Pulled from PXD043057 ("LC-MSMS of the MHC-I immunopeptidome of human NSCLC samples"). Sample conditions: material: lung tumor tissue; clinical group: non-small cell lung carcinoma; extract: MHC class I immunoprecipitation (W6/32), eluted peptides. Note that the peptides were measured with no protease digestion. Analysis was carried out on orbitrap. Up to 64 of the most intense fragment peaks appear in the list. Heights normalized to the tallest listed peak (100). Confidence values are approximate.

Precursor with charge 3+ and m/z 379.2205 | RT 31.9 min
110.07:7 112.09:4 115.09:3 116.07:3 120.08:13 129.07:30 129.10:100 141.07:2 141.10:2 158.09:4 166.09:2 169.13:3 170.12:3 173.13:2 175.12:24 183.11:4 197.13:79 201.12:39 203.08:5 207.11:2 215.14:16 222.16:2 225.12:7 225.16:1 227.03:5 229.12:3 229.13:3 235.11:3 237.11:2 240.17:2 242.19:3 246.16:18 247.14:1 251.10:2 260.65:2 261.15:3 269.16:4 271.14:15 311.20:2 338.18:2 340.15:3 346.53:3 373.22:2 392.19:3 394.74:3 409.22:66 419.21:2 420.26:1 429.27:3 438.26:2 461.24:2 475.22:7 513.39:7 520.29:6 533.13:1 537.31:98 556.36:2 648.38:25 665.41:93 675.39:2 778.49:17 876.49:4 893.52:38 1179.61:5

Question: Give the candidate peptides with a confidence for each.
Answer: EIDIKKYAR (almost certain)

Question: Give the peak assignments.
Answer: 537.31 y4, 665.41 y5, 409.22 y3, 201.12 int. ID-CO, 893.52 y7, 648.38 y5-NH3, 175.12 y1, 246.16 y2, 778.49 y6, 215.14 a2, 225.12 b2-H2O, 520.29 y4-NH3, 158.09 y1-NH3, 269.16 y4++, 112.09 imm. R-NH3, 876.49 y7-NH3, 392.19 y3-NH3, 242.19 int. IK, 340.15 b3-H2O, 229.12 int. ID, 235.11 int. YA, 229.13 y2-NH3, 373.22 prec-H2O+++, 260.65 y4-NH3++, 207.11 int. YA-CO, 438.26 y7-H2O++, 420.26 int. KKY

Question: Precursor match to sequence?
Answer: Using the theoretical m/z of 379.2205, one obtains an error of 0.0 ppm.